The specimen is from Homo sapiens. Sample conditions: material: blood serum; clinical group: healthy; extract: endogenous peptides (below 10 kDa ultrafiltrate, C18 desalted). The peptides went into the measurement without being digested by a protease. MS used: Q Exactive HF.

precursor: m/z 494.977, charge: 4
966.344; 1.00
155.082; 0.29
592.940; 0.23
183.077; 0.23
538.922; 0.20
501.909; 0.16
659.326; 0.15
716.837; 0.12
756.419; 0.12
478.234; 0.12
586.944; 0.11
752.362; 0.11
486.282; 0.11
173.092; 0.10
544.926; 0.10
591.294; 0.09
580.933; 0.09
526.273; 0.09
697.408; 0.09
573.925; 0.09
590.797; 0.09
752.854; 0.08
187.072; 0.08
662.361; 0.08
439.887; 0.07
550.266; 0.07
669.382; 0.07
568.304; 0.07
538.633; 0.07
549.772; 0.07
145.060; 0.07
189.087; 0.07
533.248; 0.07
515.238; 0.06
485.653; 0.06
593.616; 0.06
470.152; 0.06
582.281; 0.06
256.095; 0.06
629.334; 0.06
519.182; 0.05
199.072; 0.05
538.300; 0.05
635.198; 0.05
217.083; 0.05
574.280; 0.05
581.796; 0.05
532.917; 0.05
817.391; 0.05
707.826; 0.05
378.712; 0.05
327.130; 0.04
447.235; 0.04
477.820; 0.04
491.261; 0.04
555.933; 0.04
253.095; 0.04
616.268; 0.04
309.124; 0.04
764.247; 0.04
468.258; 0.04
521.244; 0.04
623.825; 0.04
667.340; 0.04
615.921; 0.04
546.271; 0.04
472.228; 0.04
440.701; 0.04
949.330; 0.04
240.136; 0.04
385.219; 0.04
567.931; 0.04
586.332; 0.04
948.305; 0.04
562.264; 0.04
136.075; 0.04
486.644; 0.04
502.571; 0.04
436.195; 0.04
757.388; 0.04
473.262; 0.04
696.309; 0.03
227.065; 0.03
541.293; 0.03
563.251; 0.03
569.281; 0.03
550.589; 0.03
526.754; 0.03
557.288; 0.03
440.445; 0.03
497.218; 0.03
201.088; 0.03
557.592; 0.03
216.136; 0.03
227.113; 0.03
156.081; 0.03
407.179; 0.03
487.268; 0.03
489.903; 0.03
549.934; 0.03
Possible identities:
* EAGSEADHEGTHSTKRGHA, probability 0.99
Modified residues: none | Chemical formula: C78H121N29O32 | Theoretical neutral mass: 1975.8732 Da | Taxon: Homo sapiens | Residues whose order the peaks leave open: E1-A2, G10-T11, T14-G17, H18-A19
Annotation: a2 173.09 | b2-H2O 183.08 | b2 201.09 | y2 227.11 | b4-H2O 327.13 | y7^2+ 378.71 | y12^3+ 439.89 | y8^2+ 447.24 | y13^3+ 478.23 | y14^3+ 501.91 | y10^2+ 526.27 | y15^3+ 544.93 | y16^3+ 573.93 | y11-H2O^2+ 581.80 | y11-NH3^2+ 582.28 | y11^2+ 590.80 | y11^2+ 13C 591.29 | y17^3+ 592.94 | y12^2+ 659.33 | y6 669.38 | y13-H2O^2+ 707.83 | y13^2+ 716.84 | y14^2+ 752.36 | y7 756.42